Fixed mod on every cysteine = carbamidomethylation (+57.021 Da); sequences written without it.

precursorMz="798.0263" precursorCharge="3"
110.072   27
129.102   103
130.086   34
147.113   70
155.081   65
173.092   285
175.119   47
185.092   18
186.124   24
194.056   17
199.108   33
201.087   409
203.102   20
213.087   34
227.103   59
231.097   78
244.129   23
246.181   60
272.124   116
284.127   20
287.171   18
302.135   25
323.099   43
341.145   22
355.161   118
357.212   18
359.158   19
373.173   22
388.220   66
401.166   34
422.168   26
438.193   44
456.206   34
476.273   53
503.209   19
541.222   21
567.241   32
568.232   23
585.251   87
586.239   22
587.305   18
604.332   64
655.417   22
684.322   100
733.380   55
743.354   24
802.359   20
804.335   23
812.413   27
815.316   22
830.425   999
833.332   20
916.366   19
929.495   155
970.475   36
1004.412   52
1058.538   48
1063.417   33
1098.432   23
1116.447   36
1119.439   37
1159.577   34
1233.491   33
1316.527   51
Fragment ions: 147.113 -> y1 +K, 246.181 -> y2 +V, 476.273 -> y4 +TE, 604.332 -> y5 +Q, 733.380 -> y6 +E, 830.425 -> y7 +P, 929.495 -> y8 +V, 1058.538 -> y9 +E, 1159.577 -> y10 +T, 201.087 -> b2 +AE, 272.124 -> b3 +A, 401.166 -> b4 +E, 802.359 -> b8, 1004.412 -> b10 +SD, 1119.439 -> b11 +N[Deamidated], 1233.491 -> b12 +N, 129.102 -> y1-H2O, 130.086 -> y1-NH3, 357.212 -> y3-H2O, 587.305 -> y5-NH3, 812.413 -> y7-H2O, 541.222 -> b6-H2O, 1316.527 -> b13-H2O, 173.092 -> a2, 244.129 -> a3, 373.173 -> a4, 186.124 -> internal GK, 199.108 -> internal PE-CO, 203.102 -> internal ET-CO, 213.087 -> internal ET-H2O, 227.103 -> internal PE, 231.097 -> internal ET, 284.127 -> internal AET-H2O, 287.171 -> internal TGK, 302.135 -> internal AET, 341.145 -> internal EQT-H2O, 355.161 -> internal PEQ, 359.158 -> internal EQT, 456.206 -> internal PEQT, 585.251 -> internal PEQTE, 684.322 -> internal PEQTEV
Candidate: AEAETGKDSDN[Deamidated]NTEVPEQTEVK, probability 85%; else AEAETGKDSDNN[Deamidated]TEVPEQTEVK, probability 10%
The peaks do not settle the modification site.
Precursor mass error: +0.4 ppm | Matched intensity: 83% | Backbone bonds with an ion: 15 of 21 | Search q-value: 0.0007 | Species: Spodoptera frugiperda | Precursor neutral mass: 2391.057 Da | Order not fixed by the main ion series: A1-E2, T5-D8, S9-D10, T19-E20

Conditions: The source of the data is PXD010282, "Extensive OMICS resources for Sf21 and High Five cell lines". Organisms in this study: Spodoptera frugiperda and Trichoplusia ni. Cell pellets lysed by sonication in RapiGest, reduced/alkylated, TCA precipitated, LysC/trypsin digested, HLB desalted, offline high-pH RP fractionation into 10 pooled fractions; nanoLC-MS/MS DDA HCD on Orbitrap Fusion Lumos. The sample: strain: Sf21; material: cells; extract: tryptic peptides, high pH reversed-phase prefractionated; method: MaxQuant Andromeda peak list, HCD FTMS. Peptides were produced with trypsin as the protease. These are deconvoluted peaks, so an ion of higher charge, the precursor included, can appear at its 1+ m/z.